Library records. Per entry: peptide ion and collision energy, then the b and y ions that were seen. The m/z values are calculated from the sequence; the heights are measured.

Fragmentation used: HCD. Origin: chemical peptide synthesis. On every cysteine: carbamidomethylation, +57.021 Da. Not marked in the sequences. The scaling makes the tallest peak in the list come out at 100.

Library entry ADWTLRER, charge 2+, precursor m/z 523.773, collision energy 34
> 175.119 <21> [y1]
> 187.071 <5> [b2]
> 304.162 <4> [y2]
> 337.701 <3> [y5++]
> 373.151 <2> [b3]
> 430.741 <100> [y6++]
> 474.198 <2> [b4]
> 488.254 <5> [y7++]
> 573.347 <1> [y4]
> 674.394 <2> [y5]
> 743.383 <2> [b6]
> 872.426 <4> [b7]

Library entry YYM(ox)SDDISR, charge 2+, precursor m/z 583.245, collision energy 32
> 175.119 <9> [y1]
> 262.151 <12> [y2]
> 327.134 <22> [b2]
> 375.235 <23> [y3]
> 420.182 <10> [y7++]
> 474.169 <11> [b3]
> 490.262 <22> [y4]
> 501.713 <19> [y8++]
> 561.201 <1> [b4]
> 605.289 <18> [y5]
> 692.321 <100> [y6]
> 791.255 <1> [b6]
> 839.356 <86> [y7]
> 1002.420 <16> [y8]

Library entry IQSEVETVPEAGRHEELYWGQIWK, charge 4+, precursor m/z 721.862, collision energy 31
> 147.113 <7> [y1]
> 242.150 <16> [b2]
> 329.182 <2> [b3]
> 333.192 <9> [y2]
> 446.276 <2> [y3]
> 458.225 <2> [b4]
> 557.293 <3> [b5]
> 631.356 <9> [y5]
> 666.999 <35> [y16+++]
> 686.336 <6> [b6]
> 787.383 <3> [b7]
> 817.436 <7> [y6]
> 851.419 <6> [b22+++]
> 851.428 <6> [y13++]
> 886.947 <13> [y14++]
> 896.429 <2> [b16++]
> 951.468 <12> [y15++]
> 980.499 <5> [y7]
> 999.995 <100> [y16++]
> 1049.529 <10> [y17++]
> 1093.583 <2> [y8]
> 1100.053 <13> [y18++]
> 1164.574 <12> [y19++]

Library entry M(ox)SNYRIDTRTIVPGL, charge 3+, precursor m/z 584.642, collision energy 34
> 132.102 <20> [y1]
> 189.123 <6> [y2]
> 235.075 <3> [b2]
> 286.176 <100> [y3]
> 349.118 <1> [b3]
> 385.245 <1> [y4]
> 577.275 <6> [b9++]
> 627.798 <17> [b10++]
> 684.340 <63> [b11++]
> 733.875 <69> [b12++]
> 759.425 <7> [y13++]
> 802.941 <10> [y14++]
> 810.912 <24> [b14++]
> 856.525 <4> [y8]
> 896.393 <22> [b7]

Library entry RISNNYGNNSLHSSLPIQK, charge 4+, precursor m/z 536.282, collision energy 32
> 147.113 <24> [y1]
> 270.192 <15> [b2]
> 275.171 <9> [y2]
> 293.159 <5> [b5++]
> 357.224 <11> [b3]
> 455.261 <6> [y8++]
> 471.267 <35> [b4]
> 485.308 <29> [y4]
> 585.310 <100> [b5]
> 612.341 <7> [y11++]
> 669.362 <16> [y12++]
> 697.873 <65> [y13++]
> 772.456 <12> [y7]
> 779.405 <10> [y14++]
> 909.515 <15> [y8]